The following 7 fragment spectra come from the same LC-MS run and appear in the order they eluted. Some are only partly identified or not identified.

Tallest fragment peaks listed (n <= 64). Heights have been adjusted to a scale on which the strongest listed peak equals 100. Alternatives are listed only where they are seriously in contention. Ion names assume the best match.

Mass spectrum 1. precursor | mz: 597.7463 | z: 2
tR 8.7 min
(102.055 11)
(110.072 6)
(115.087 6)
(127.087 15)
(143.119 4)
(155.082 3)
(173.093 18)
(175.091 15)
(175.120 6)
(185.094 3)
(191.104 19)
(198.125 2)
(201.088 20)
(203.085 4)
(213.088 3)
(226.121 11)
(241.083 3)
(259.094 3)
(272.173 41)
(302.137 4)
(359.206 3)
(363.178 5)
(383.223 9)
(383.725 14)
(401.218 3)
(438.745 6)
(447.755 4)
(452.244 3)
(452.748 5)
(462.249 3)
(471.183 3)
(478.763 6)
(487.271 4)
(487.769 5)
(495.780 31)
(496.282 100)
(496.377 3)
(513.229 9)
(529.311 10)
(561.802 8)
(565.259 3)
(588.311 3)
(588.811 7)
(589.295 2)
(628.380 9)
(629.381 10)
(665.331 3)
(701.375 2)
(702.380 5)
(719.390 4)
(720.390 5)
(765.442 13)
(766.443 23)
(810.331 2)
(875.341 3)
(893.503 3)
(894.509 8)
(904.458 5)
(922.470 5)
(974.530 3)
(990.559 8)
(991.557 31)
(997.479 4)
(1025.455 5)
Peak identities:
mz,ion
102.055,imm(E)
173.093,a2
191.104,y2
201.088,b2
302.137,y3-H2O
875.341,b9
Peptide candidates:
* AEADGNSTEETA (leaning)

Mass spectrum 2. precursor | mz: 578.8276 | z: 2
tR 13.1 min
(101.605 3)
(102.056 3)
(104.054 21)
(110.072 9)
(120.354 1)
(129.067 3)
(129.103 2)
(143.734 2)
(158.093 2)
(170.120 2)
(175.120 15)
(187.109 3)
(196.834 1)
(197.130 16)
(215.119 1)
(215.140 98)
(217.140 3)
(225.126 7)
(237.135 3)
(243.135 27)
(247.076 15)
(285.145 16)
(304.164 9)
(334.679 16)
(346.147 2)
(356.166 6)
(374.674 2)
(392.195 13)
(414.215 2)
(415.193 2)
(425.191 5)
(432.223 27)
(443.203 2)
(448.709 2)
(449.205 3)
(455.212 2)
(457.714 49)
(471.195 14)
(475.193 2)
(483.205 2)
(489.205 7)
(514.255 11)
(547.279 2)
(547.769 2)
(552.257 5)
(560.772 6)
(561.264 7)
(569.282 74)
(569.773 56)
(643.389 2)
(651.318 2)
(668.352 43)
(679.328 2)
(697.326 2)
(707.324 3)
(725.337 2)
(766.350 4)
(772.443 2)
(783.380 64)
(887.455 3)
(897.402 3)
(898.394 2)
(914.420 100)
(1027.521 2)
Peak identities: no ion series assigned
Peptide candidates: no confident match
Several fragments fit a peptide of similar m/z: EIMDVHQER (2+, m/z 578.78): y1 175.120, b2 243.135, y2 304.164, y3 432.223, b4 489.205, y4 569.282, y5 668.352, y6 783.380, y7 914.420

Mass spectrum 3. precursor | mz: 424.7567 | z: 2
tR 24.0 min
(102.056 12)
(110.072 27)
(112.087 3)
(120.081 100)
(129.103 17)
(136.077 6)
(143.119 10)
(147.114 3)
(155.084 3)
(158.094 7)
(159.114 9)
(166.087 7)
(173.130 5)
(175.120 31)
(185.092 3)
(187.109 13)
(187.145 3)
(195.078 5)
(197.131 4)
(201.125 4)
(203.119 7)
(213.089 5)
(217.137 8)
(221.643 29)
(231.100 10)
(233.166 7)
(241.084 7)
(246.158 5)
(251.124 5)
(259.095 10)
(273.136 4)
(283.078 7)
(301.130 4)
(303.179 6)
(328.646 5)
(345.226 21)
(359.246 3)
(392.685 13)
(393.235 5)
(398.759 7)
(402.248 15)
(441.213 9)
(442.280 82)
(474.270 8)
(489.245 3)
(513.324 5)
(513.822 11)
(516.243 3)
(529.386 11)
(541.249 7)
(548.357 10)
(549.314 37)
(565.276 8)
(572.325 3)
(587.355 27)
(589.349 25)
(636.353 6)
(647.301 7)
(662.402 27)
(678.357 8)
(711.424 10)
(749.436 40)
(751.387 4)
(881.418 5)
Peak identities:
mz,ion
112.087,imm(R-NH3)
120.081,imm(F)
158.094,y1-NH3
159.114,a2
175.120,y1
187.109,b2
303.179,y2
402.248,y3
549.314,y4
662.402,y5
749.436,y6
Peptide candidates:
* VSLFVQR (confident)
Chemical formula: C39H65N11O10
Calculated mass: 847.4916 Da
Backbone bonds with an ion: 6 of 6
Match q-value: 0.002

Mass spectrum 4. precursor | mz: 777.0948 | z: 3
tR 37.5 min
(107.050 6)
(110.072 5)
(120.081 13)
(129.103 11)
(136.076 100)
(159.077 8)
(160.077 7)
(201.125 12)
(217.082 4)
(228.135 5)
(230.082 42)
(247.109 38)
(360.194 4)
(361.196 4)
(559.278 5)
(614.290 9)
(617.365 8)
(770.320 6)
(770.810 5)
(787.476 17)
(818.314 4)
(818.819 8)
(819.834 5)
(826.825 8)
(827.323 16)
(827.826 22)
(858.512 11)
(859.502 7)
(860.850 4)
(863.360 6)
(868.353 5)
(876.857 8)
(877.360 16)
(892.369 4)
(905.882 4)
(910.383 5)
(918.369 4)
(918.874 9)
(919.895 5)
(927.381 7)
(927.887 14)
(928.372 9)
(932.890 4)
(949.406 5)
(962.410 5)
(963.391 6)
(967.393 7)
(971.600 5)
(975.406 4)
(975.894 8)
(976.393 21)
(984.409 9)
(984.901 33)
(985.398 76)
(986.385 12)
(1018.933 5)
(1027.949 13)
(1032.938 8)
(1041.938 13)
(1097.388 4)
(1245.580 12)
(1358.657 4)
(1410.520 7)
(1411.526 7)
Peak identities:
mz,ion
110.072,imm(H)
129.103,y1-H2O
136.076,imm(Y)
228.135,GLG internal
614.290,b11-H2O(2+)
617.365,y6
787.476,y8
858.512,y9
971.600,y10
1245.580,b11
1358.657,b12
Peptide candidates:
* YVTHTLNEGTEILAGLGNVSLK (tentative)

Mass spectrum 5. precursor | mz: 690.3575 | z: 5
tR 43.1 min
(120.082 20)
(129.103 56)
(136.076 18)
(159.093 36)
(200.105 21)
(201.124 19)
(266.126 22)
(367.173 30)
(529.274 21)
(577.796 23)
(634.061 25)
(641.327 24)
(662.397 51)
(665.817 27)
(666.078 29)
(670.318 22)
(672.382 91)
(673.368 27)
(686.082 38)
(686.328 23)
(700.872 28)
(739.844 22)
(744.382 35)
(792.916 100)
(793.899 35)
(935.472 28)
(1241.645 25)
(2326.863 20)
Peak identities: no ion series assigned
Peptide candidates: no reliable match

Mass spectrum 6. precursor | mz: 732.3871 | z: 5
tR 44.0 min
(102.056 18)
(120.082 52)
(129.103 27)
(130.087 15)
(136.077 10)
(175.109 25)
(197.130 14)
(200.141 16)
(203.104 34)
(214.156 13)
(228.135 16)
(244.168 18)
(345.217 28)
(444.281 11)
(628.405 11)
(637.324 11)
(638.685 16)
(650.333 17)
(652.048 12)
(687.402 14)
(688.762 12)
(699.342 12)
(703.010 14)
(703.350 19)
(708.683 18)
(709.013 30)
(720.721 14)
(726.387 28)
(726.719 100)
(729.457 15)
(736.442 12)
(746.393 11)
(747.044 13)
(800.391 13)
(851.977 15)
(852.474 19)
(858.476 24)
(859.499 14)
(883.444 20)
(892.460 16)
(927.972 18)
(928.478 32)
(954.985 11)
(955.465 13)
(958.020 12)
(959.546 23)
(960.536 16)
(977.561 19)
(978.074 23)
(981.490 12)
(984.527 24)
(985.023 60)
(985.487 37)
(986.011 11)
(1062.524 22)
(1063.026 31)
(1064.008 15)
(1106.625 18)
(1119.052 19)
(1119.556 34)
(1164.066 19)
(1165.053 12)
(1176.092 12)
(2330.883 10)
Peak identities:
mz,ion
102.056,imm(E)
120.082,imm(F)
129.103,y1-H2O
130.087,y1-NH3
175.109,a2
203.104,b2
244.168,y2
345.217,y3
444.281,y4
628.405,y6
726.387,b14-H2O(2+)
729.457,y7
959.546,y9
1106.625,y10
Peptide candidates:
* TTPEGSIKPFEGKPEPGDLESELLFTETALVTPK (fairly confident)
Chemical formula: C165H261N37O56
Calculated mass: 3656.8713 Da
Backbone bonds with an ion: 8 of 33
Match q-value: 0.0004

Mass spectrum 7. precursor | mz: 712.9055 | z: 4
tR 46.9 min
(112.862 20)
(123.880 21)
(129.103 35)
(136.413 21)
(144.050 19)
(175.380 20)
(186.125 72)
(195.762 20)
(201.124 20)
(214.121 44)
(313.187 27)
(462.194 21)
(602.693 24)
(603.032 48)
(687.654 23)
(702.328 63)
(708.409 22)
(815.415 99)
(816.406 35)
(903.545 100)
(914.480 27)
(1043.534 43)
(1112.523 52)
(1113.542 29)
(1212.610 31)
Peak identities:
mz,ion
129.103,y1-H2O
602.693,y16(3+)
603.032,y16(3+) iso1
702.328,b6
708.409,precursor-H2O(4+)
815.415,b7
903.545,y16(2+)
914.480,b8
1043.534,b9
Peptide candidates:
* DRLDAMLVEPEELAWILAAKPALRK (tentative)

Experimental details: Peptides were produced with trypsin as the protease. The fragmentation method was HCD, and the measurements were made on Orbitrap Exploris 480.